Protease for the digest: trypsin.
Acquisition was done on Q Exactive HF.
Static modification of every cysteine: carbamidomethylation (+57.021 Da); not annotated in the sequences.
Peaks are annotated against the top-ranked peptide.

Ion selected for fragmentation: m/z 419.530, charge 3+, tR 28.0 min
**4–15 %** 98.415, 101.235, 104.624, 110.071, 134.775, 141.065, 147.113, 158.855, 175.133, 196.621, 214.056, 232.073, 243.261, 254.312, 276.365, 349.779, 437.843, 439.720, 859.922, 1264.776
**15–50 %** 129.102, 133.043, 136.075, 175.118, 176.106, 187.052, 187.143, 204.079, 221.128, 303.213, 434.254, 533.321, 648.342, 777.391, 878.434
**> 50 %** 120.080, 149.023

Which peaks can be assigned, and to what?
175.118 = y_1 +R; 303.213 = y_2 +K; 434.254 = y_3 +M; 533.321 = y_4 +V; 648.342 = y_5 +D; 777.391 = y_6 +E; 878.434 = y_7 +T; 439.720 = y_7 2+; 232.073 = b_2 +CA; 133.043 = a_1; 204.079 = a_2; 120.080 = imm F

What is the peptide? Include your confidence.
CAFTEDVMKR
ID confidence: confident, 99%

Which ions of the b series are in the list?
b2.

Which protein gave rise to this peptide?
Transketolase (ASPBRDRAFT_194499, A0A1L9UPI5), residues 198 to 207.

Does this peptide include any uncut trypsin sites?
Uncut after K9; total 1.

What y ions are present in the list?
y1, y2, y3, y4, y5, y6 and y7.